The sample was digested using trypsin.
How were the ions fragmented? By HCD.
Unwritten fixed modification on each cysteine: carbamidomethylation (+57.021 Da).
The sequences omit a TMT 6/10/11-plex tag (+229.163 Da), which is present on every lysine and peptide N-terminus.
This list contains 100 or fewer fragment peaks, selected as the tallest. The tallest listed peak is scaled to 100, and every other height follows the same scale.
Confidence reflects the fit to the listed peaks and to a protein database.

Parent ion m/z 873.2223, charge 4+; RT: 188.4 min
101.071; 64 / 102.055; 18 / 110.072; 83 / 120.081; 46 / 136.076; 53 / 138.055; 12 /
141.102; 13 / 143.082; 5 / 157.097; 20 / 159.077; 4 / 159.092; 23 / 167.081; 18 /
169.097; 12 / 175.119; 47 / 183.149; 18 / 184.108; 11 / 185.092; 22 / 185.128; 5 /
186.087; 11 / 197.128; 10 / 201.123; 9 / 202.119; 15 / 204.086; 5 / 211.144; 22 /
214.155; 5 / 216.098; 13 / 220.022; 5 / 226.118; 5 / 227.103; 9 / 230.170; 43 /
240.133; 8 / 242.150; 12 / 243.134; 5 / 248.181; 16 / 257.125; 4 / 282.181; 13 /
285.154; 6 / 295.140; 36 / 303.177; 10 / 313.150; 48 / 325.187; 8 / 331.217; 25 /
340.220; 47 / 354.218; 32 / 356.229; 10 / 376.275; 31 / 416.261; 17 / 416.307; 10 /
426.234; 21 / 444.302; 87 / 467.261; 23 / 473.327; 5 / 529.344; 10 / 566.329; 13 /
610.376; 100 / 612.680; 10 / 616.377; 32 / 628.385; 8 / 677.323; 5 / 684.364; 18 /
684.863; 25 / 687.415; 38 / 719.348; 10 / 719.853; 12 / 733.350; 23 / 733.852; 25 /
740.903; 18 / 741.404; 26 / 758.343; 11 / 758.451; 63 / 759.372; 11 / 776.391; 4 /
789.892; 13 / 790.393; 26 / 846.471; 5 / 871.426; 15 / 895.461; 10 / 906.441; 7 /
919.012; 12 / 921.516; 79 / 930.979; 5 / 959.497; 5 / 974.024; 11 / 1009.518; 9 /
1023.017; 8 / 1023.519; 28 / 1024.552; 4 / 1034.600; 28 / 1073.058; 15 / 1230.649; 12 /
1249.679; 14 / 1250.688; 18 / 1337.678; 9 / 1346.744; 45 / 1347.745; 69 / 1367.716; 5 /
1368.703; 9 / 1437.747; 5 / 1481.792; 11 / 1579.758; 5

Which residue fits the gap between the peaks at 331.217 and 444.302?
Taking the difference yields 113.085, in agreement with leucine or isoleucine (L/I), residue mass 113.084.

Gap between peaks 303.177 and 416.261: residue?
The gap equals 113.084 and corresponds to leucine or isoleucine (L/I), which has a residue mass of 113.084.

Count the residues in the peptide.
It has 30 residues.

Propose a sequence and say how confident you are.
1. TLPS[Phospho]PPPEEAHLPLAGQVPSQLYAASLLQR (0.99)

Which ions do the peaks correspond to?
[(175.12, "y1+"), (303.18, "y2+"), (416.26, "y3+"), (529.34, "y4+"), (616.38, "y5+"), (687.42, "y6+"), (758.45, "y7+"), (921.52, "y8+"), (1034.60, "y9+"), (1249.68, "y11+"), (1346.74, "y12+"), (331.22, "b1+"), (444.30, "b2+"), (733.35, "b11++"), (789.89, "b12++"), (1023.02, "b17++"), (1437.75, "b25++"), (610.38, "b4-H3PO4+"), (1230.65, "b10-H3PO4+"), (1367.72, "b11-H3PO4+"), (684.36, "b11-H3PO4++"), (740.90, "b12-H3PO4++"), (974.02, "b17-H3PO4++"), (416.31, "a2+"), (143.08, "int AA"), (157.10, "int PS-CO"), (159.08, "int AS"), (167.08, "int PS-H2O"), (183.15, "int LP-CO"), (185.09, "int PS"), (185.13, "int LA"), (186.09, "int GQ"), (197.13, "int VP"), (201.12, "int SL"), (211.14, "int LP"), (214.16, "int QL-CO"), (216.10, "int SQ"), (227.10, "int PE"), (242.15, "int QL"), (257.13, "int AGQ"), (282.18, "int PLA"), (285.15, "int GQV"), (295.14, "int PSQ-H2O"), (313.15, "int PSQ"), (325.19, "int QVP"), (426.23, "int PSQL"), (467.26, "int PLAGQ"), (566.33, "int PLAGQV"), (677.32, "int PEEAHL"), (101.07, "imm(Q)"), (102.06, "imm(E)"), (110.07, "imm(H)"), (136.08, "imm(Y)"), (230.17, "intact tag"), (684.86, "b11-H3PO4++ isotope"), (733.85, "b11++ isotope"), (741.40, "b12-H3PO4++ isotope"), (1250.69, "y11+ isotope"), (1347.75, "y12+ isotope")]

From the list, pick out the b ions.
b1, b2, b11, b12, b17 and b25.

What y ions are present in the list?
y1, y2, y3, y4, y5, y6, y7, y8, y9, y11 and y12.

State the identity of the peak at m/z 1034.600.
The peak at m/z 1034.600 comes from y9+, that is, the last 9 residues (LYAASLLQR), charge 1+.